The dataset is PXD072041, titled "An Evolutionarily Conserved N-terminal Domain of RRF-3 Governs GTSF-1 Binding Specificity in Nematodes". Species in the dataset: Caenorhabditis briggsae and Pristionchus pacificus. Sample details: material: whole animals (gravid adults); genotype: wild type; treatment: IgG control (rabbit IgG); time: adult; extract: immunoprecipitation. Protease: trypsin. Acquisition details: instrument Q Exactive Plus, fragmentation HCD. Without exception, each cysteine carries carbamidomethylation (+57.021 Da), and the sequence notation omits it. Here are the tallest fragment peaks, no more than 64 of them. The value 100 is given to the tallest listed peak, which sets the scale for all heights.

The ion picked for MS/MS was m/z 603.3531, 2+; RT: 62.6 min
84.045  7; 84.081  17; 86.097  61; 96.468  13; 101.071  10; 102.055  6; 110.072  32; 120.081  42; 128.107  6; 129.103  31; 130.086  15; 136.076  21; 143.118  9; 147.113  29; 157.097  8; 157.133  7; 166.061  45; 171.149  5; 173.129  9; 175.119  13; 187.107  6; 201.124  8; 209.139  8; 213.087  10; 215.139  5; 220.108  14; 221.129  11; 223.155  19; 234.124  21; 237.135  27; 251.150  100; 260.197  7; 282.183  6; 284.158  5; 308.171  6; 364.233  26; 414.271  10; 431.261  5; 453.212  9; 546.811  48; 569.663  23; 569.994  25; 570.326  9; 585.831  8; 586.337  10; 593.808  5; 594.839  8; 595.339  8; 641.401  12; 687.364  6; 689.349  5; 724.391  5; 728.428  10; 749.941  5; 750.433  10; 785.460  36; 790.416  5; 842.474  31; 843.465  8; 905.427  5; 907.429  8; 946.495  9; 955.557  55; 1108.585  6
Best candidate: LHLNSPIGNIK (0.99)
PTMs: none; Molecular formula: C54H92N16O15; Observed mass: 1204.692 Da
Marked peaks:
84.045  7 = ?; 84.081  17 = imm K-17; 86.097  61 = imm L/I; 96.468  13 = ?; 101.071  10 = ?; 102.055  6 = ?; 110.072  32 = imm H; 120.081  42 = ?; 128.107  6 = ?; 129.103  31 = y1-18; 130.086  15 = y1-17; 136.076  21 = ?; 143.118  9 = ?; 147.113  29 = y1; 157.097  8 = ?; 157.133  7 = ?; 166.061  45 = ?; 171.149  5 = ?; 173.129  9 = ?; 175.119  13 = ?; 187.107  6 = ?; 201.124  8 = ?; 209.139  8 = ?; 213.087  10 = ?; 215.139  5 = ?; 220.108  14 = ?; 221.129  11 = ?; 223.155  19 = a2; 234.124  21 = ?; 237.135  27 = ?; 251.150  100 = b2; 260.197  7 = y2; 282.183  6 = ?; 284.158  5 = ?; 308.171  6 = ?; 364.233  26 = b3; 414.271  10 = ?; 431.261  5 = y4; 453.212  9 = ?; 546.811  48 = y10(2+); 569.663  23 = ?; 569.994  25 = ?; 570.326  9 = ?; 585.831  8 = ?; 586.337  10 = ?; 593.808  5 = ?; 594.839  8 = p-17(2+); 595.339  8 = p-17(2+)+i; 641.401  12 = y6; 687.364  6 = ?; 689.349  5 = ?; 724.391  5 = ?; 728.428  10 = y7; 749.941  5 = ?; 750.433  10 = ?; 785.460  36 = ?; 790.416  5 = ?; 842.474  31 = y8; 843.465  8 = ?; 905.427  5 = ?; 907.429  8 = ?; 946.495  9 = ?; 955.557  55 = y9; 1108.585  6 = ?